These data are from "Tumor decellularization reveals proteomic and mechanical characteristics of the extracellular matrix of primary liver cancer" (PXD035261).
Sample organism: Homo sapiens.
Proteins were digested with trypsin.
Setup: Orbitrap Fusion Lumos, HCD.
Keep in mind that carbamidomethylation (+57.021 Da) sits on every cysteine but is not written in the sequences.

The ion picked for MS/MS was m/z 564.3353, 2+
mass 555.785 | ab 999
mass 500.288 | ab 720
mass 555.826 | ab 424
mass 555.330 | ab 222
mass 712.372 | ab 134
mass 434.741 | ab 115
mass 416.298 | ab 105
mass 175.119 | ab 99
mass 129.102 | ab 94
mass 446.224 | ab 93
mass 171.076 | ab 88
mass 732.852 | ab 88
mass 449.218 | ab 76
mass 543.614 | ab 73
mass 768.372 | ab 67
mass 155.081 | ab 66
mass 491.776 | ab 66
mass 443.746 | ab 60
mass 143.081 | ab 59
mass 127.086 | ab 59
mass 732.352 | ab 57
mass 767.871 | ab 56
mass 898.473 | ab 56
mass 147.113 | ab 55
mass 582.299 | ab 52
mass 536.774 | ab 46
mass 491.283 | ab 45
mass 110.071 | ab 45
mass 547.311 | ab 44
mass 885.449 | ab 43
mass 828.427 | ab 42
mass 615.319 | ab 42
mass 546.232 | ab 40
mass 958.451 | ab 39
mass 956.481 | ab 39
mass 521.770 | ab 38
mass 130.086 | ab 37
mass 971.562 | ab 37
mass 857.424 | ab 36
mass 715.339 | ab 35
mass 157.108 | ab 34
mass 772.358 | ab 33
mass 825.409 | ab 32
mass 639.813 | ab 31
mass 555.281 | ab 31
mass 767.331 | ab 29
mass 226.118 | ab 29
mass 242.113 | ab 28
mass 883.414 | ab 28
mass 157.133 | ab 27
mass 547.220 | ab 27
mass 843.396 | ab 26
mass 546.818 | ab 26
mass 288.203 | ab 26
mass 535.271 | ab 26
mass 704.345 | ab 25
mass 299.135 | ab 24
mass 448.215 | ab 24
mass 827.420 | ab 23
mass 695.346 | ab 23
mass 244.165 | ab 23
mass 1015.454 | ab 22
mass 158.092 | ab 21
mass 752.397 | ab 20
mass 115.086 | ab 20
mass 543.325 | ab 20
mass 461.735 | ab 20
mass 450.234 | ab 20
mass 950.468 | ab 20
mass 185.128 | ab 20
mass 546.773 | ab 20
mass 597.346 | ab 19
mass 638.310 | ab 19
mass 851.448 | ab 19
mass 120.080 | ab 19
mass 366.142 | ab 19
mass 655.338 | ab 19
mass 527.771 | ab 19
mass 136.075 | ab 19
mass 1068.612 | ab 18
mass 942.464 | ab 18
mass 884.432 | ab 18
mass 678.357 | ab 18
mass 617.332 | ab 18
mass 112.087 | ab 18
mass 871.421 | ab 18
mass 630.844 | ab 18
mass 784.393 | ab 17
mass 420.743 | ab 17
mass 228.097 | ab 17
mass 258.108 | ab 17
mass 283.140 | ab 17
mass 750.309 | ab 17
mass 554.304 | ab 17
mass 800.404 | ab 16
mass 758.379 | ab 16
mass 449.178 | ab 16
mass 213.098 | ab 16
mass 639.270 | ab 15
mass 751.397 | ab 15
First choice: RGQAALDRLK (highly likely, 95%)
Modified residues: none
Molecular formula: C47H86N18O14
Calculated mass: 1126.6571 Da
Matched intensity: 23%
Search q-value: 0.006
Residues whose order the peaks leave open: G2-L6
Fragment annotation:
* 112.087 = imm. R-NH3
* 129.102 = y1-H2O
* 130.086 = y1-NH3
* 147.113 = y1
* 416.298 = y3
* 434.741 = b8^2
* 491.283 = b9^2
* 555.330 = prec-H2O^2
* 555.826 = prec-NH3^2
* 597.346 = b6
* 695.346 = b7-NH3
* 712.372 = b7
* 851.448 = b8-NH3
* 971.562 = y9